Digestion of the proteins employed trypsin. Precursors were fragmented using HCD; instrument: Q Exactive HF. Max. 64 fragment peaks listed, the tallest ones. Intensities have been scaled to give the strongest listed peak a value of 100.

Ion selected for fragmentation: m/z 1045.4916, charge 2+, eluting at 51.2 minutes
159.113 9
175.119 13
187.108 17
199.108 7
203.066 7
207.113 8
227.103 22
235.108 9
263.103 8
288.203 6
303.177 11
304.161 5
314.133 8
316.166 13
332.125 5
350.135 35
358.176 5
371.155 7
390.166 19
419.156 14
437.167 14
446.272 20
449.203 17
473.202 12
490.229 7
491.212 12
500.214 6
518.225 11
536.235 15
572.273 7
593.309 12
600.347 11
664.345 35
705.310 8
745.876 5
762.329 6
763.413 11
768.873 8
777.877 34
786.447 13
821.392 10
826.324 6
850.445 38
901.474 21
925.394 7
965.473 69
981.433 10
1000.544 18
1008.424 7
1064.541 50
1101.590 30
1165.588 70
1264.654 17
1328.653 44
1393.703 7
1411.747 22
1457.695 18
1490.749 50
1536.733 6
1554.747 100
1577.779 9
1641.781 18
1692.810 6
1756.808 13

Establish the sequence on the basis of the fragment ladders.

The precursor at m/z 1045.4916, charge 2+, has a neutral mass of 2088.969 Da.

y ladder (C-terminus first), start = water + proton (19.018):
y1 175.119: +156.101 = R
y2 288.203: +113.084 = L/I
y4 446.272: +158.069 = maybe A + S, or G + T; order not shown
y5 593.309: +147.037 = M(+15.99)
y6 664.345: +71.036 = A
y7 763.413: +99.068 = V
y8 850.445: +87.032 = S
y9 965.473: +115.028 = D
y10 1064.541: +99.068 = V
y11 1165.588: +101.047 = T
y12 1328.653: +163.065 = Y
y13 1457.695: +129.042 = E
y14 1554.747: +97.052 = P
y15 1641.781: +87.034 = S
y16 1756.808: +115.027 = D
From the end of the y ladder to the whole peptide (MH+): 333.17 = a gap (residues unknown)

b ladder, read from the N-terminal end, beginning with a proton (1.007):
b2 187.108: +186.101 = maybe S + V; order not shown
b4 449.203: +262.095 = maybe D + F, or M + M; order not shown
b5 536.235: +87.032 = S
b7 762.329: +226.094 = maybe E + P; order not shown
b8 925.394: +163.065 = Y

From b 187.108, y 1756.808 and the neutral mass: 147.07 = F

What the steps support is [gap 186.101]FDSPEYTVDSVAM(+15.99)[gap 158.069]LR; they leave the rest open. L is written for L/I.

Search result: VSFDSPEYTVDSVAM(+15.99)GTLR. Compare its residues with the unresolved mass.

The gap of 186.101 is VS, calculated 186.100.
The gap of 158.069 is GT, calculated 158.069.
Its calculated mass is 2088.967 Da, and the precursor gives 2088.969.

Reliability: 99%
Ions assigned: 159.113 a2, 175.119 y1, 187.108 b2, 199.108 int. PE-CO, 203.066 int. DS, 207.113 int. SF-CO, 227.103 int. PE, 235.108 int. SF, 263.103 int. FD, 288.203 y2, 314.133 int. SPE, 316.166 b3-H2O, 332.125 int. SFD-H2O, 350.135 int. SFD, 390.166 int. PEY, 437.167 int. SFDS, 446.272 y4, 449.203 b4, 491.212 int. PEYT, 518.225 b5-H2O, 536.235 b5, 593.309 y5, 600.347 y6-CH4SO, 664.345 y6, 705.310 int. PEYTVD, 745.876 y14-CH4SO²⁺, 762.329 b7, 763.413 y7, 768.873 y14-H2O²⁺, 777.877 y14²⁺, 786.447 y8-CH4SO, 821.392 y15²⁺, 850.445 y8, 901.474 y9-CH4SO, 925.394 b8, 965.473 y9, 1000.544 y10-CH4SO, 1008.424 b9-H2O, 1064.541 y10, 1101.590 y11-CH4SO, 1165.588 y11, 1264.654 y12-CH4SO, 1328.653 y12, 1393.703 y13-CH4SO, 1457.695 y13, 1490.749 y14-CH4SO, 1536.733 y14-H2O, 1554.747 y14, 1577.779 y15-CH4SO, 1641.781 y15, 1692.810 y16-CH4SO, 1756.808 y16